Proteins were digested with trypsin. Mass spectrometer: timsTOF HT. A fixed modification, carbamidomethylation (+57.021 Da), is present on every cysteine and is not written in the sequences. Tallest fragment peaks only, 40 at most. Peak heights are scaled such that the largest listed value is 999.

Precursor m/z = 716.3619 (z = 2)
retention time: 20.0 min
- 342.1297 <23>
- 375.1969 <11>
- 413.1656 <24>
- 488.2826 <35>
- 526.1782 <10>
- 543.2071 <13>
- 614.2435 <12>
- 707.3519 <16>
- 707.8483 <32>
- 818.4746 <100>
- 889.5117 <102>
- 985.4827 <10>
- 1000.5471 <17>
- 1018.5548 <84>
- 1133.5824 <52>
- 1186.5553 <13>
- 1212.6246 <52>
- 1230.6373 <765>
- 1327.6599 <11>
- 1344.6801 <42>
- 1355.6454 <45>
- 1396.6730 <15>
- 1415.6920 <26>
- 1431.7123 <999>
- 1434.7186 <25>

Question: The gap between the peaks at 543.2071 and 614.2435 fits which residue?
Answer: The peaks are 71.0364 apart, matching alanine (A) with residue mass 71.0371.

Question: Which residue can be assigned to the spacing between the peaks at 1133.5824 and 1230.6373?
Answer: Measured gap 97.0549 versus residue mass 97.0528: a match to proline (P).

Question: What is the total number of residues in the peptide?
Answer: It has 13 residues.

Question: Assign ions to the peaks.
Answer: 342.1297 = int. PDE, 375.1969 = y3, 413.1656 = int. PDEA, 488.2826 = y4, 526.1782 = b5-NH3, 543.2071 = b5, 614.2435 = b6, 707.3519 = p-H2O^2, 707.8483 = p-NH3^2, 818.4746 = y7, 889.5117 = y8, 1000.5471 = y9-H2O, 1018.5548 = y9, 1133.5824 = y10, 1186.5553 = b11, 1212.6246 = y11-H2O, 1230.6373 = y11, 1327.6599 = y12-NH3, 1344.6801 = y12, 1431.7123 = p

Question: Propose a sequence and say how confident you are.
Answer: SNPDEATTKIEAR
Posterior probability: 99%

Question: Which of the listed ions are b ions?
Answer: b5, b6 and b11.